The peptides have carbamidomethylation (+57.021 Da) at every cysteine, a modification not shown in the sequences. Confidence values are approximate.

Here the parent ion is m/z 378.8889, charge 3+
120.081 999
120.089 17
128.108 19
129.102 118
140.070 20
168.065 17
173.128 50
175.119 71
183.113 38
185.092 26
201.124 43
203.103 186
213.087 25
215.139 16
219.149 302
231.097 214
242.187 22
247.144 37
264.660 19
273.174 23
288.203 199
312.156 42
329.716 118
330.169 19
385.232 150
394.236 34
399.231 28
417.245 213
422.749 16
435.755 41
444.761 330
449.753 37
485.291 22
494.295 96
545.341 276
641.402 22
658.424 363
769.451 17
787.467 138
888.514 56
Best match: FVTELKELR
Probability correct: 0.99
Not ruled out: none in contention
Modifications: none | Formula: C52H87N13O15 | Monoisotopic mass: 1133.6445 Da | Precursor mass error: +0.4 ppm | Measured neutral mass: 1133.645 Da | Residues the ladder does not order: none
Annotated peaks:
120.081 999 imm. F
120.089 17 ?
128.108 19 ?
129.102 118 ?
140.070 20 ?
168.065 17 ?
173.128 50 int VT-CO
175.119 71 y1
183.113 38 int VT-H2O
185.092 26 ?
201.124 43 int VT
203.103 186 int TE-CO
213.087 25 int TE-H2O
215.139 16 ?
219.149 302 a2
231.097 214 int TE
242.187 22 int LK
247.144 37 b2
264.660 19 y4-NH3++
273.174 23 y4++
288.203 199 y2
312.156 42 int VTE-H2O
329.716 118 y5++
330.169 19 int VTE
385.232 150 y6-H2O++
394.236 34 y6++
399.231 28 y3-H2O
417.245 213 y3
422.749 16 ?
435.755 41 y7-H2O++
444.761 330 y7++
449.753 37 ?
485.291 22 y8-H2O++
494.295 96 y8++
545.341 276 y4
641.402 22 y5-NH3
658.424 363 y5
769.451 17 y6-H2O
787.467 138 y6
888.514 56 y7

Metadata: Conditions of this sample: run type: standard; material: synthetic tryptic peptide pool. Setup: Orbitrap Fusion ETD, HCD. These are synthetic peptides, not a digest.